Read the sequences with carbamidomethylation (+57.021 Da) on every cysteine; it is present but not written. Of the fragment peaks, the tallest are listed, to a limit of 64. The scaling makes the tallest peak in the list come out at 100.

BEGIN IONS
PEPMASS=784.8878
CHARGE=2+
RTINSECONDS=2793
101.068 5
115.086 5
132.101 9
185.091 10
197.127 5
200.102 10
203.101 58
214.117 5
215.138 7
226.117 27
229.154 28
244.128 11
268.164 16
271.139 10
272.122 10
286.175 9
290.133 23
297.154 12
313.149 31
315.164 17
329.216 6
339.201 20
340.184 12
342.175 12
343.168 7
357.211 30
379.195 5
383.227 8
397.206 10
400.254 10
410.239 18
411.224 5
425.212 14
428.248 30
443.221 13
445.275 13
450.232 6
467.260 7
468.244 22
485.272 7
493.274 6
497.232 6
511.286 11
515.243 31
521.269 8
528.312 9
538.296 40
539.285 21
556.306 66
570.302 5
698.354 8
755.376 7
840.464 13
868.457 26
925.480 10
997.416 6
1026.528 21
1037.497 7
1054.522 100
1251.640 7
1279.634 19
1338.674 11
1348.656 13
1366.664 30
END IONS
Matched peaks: 203.10 is y2 | 290.13 is y3 | 515.24 is y5 | 343.17 is b3 | 570.30 is b5 | 698.35 is b6 | 755.38 is b7 | 868.46 is b8 | 925.48 is b9 | 1054.52 is b10 | 1279.63 is b12 | 1366.66 is b13 | 185.09 is y2-H2O | 272.12 is y3-H2O | 497.23 is y5-H2O | 1037.50 is b10-NH3 | 1348.66 is b13-H2O | 840.46 is a8 | 1026.53 is a10 | 1251.64 is a12 | 1338.67 is a13 | 313.15 is int(PQS) | 397.21 is int(IGEP)
Plausible peptides:
1. RADLNQGIGEPQSPS	99%
Precursor error: +1.3 ppm
Share of listed intensity explained: 44%
From protein: EF-hand domain-containing protein D2 (Efhd2, Q9D8Y0)
Position in protein: 62-76
Taxon: Mus musculus
Observed mass: 1567.761 Da

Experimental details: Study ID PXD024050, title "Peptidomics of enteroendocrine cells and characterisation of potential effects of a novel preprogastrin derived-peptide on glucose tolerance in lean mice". The specimen is from Mus musculus. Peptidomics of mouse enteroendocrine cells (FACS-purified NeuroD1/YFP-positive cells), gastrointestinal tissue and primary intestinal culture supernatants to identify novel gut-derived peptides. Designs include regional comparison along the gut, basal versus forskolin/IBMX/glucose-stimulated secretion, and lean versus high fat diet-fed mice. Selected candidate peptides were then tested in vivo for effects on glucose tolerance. There was no protease digestion in this experiment. The mass spectrometer used for acquisition was Q Exactive.